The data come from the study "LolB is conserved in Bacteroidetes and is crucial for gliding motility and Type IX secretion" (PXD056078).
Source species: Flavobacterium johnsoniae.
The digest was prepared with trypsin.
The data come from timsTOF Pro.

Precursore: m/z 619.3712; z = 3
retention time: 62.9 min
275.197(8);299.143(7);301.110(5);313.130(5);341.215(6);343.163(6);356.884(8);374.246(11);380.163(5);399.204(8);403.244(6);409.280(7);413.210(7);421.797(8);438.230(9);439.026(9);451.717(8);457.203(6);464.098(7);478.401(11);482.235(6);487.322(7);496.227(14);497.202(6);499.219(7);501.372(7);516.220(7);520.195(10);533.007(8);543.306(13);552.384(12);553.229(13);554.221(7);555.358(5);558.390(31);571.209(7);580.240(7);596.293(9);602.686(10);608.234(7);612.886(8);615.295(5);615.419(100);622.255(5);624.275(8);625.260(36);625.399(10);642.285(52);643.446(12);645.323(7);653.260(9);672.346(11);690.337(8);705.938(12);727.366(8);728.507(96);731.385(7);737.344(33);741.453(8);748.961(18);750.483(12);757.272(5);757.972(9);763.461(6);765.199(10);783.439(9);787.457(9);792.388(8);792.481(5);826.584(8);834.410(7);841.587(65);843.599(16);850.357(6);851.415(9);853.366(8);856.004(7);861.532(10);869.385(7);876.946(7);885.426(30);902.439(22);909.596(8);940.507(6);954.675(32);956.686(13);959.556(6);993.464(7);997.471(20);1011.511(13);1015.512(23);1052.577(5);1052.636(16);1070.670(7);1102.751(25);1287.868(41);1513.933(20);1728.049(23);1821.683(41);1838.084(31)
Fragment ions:
b3+ 343.163
internal-LFL 374.246
b4+ 457.203
y4+ 501.372
b5-H2O+ 553.229
b5-NH3+ 554.221
y5+ 558.390
y6+ 615.419
b6-H2O+ 624.275
b6-NH3+ 625.260
b6+ 642.285
y12++ 643.446
y7+ 728.507
b7-H2O+ 737.344
y14-NH3++ 748.961
y8+ 841.587
y16-NH3++ 856.004
b8-NH3+ 885.426
b8+ 902.439
y9+ 954.675
b9+ 1015.512
y14+ 1513.933
y16+ 1728.049
First choice: QDVNNALFLIIGGLIKK, 99%
Formula: C86H146N22O23; Calculated mass: 1855.0931 Da; Intensity explained: 47%; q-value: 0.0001; Measured neutral mass: 1855.092 Da; Order taken from the database: D2-V3, L7-F8, L14-K17